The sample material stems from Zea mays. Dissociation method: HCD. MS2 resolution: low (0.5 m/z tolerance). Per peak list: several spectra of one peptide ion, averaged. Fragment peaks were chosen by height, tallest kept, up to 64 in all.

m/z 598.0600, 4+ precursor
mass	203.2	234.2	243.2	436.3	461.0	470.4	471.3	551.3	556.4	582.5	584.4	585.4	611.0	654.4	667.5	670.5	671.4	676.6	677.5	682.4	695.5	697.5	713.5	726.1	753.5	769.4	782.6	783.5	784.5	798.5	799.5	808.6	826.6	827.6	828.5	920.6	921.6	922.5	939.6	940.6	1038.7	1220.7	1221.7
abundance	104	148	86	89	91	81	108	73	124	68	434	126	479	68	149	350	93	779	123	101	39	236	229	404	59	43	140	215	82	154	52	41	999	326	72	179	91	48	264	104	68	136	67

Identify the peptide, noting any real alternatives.
* IGRQELEIVMGNEHISFTTSK: 99%

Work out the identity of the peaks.
y2 234.2, y4 436.3, y6 670.5, y7 783.5, y8 920.6, y8^2+ 461.0, y10^2+ 582.5, y11 1220.7, y11^2+ 611.0, y12^2+ 676.6, y13^2+ 726.1, y14^2+ 782.6, b5 584.4, b6 697.5, b7 826.6, b8 939.6, b8^2+ 470.4, b9 1038.7, y12-18^2+ 667.5, b7-18 808.6, a5 556.4, a7 798.5, y6 13C 671.4, y7 13C 784.5, b7 13C 827.6, b8 13C 940.6, y11 13C 1221.7

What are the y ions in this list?
y2, y4, y6, y7, y8, y10, y11, y12, y13 and y14.

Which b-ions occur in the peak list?
b5, b6, b7, b8 and b9.